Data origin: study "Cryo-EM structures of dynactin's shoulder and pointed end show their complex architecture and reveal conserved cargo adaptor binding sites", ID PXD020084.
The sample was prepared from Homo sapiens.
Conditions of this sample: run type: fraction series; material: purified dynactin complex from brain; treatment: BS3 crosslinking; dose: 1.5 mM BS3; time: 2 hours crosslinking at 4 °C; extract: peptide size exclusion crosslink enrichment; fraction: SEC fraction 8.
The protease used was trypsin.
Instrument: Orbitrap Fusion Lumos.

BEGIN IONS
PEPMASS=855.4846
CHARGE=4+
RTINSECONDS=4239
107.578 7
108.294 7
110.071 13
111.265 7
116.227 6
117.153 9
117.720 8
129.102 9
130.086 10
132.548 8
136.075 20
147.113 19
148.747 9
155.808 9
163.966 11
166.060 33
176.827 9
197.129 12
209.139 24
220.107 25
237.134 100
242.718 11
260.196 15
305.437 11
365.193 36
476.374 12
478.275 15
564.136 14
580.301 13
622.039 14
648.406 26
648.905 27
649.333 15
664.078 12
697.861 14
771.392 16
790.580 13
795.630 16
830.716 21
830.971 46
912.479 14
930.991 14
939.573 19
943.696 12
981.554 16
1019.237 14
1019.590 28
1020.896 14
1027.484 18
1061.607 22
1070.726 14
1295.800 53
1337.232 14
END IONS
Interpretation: VHQLYETIQRWSPIASTLPELVQRLVTIK, 0.90
Monoisotopic mass: 3417.9136 Da
Intensity explained: 51%
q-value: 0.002
Protein: Dynactin subunit 2 (DCTN2, Q13561)
Observed mass: 3417.909 Da
Interpreted peaks: Imm-H = 110.071, y1-H2O = 129.102, y1-NH3 = 130.086, Imm-Y = 136.075, y1 = 147.113, a2 = 209.139, b2 = 237.134, y2 = 260.196, b3 = 365.193, b4 = 478.275, y11(2+) = 648.406, y11(2+) 13C = 648.905, b12(2+) = 771.392, y28(4+) = 830.716, y28(4+) 13C = 830.971, y17(2+) = 939.573, y27(3+) = 1061.607, y11 = 1295.800